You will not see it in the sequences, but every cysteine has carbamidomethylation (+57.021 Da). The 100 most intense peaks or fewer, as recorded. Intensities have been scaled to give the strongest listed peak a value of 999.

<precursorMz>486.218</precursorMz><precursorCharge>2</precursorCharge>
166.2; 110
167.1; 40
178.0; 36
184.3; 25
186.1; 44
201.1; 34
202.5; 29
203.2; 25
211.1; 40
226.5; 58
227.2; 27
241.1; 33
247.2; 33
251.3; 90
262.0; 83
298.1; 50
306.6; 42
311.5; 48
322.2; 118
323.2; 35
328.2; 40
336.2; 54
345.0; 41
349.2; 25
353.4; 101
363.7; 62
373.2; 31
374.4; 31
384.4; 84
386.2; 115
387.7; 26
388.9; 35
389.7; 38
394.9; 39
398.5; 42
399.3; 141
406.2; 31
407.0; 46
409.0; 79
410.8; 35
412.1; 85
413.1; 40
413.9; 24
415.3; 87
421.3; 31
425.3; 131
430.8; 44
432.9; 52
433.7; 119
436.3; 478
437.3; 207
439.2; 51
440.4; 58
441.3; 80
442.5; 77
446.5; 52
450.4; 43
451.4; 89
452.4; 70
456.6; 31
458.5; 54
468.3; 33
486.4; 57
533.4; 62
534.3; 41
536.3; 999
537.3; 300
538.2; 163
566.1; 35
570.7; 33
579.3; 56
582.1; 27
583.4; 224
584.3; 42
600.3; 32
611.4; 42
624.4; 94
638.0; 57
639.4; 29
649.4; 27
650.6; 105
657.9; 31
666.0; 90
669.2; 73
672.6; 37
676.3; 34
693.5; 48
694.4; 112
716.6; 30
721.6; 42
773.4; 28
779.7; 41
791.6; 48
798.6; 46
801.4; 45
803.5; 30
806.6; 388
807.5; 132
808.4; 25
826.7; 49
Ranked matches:
- SYANPCIF: strong
Share of listed intensity explained: 35%; Cleavages seen: 6 of 7; Precursor neutral mass: 970.421 Da; Residues whose order the peaks leave open: S1-Y2
Marked peaks: [(166.2, "y1"), (251.3, "b2"), (322.2, "b3"), (436.3, "b4"), (533.4, "b5"), (536.3, "y4"), (537.3, "y4 13C"), (676.3, "b6-NH3"), (693.5, "b6"), (806.6, "b7"), (807.5, "b7 13C")]

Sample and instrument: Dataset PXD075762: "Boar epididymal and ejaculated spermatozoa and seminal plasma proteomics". Sample: Sus scrofa domesticus. The study characterises the proteomes of boar epididymal spermatozoa, ejaculated spermatozoa and seminal plasma to identify seminal plasma proteins bound to ejaculated sperm. Pooled samples from several boars were separated by SDS-PAGE into 20 gel bands each, and each band was analysed by nanoLC-MS/MS, in technical triplicate for the sperm samples. Sample conditions: strain: Pietrain; material: ejaculated spermatozoa; health: mature fertile; fraction: gel band 18; extract: SDS extraction, SDS-PAGE in-gel tryptic digest. Proteins were digested with trypsin. The fragmentation method was CID, and the measurements were made on LTQ Orbitrap Velos. Fragments were measured at unit resolution, so match them within 0.5 m/z.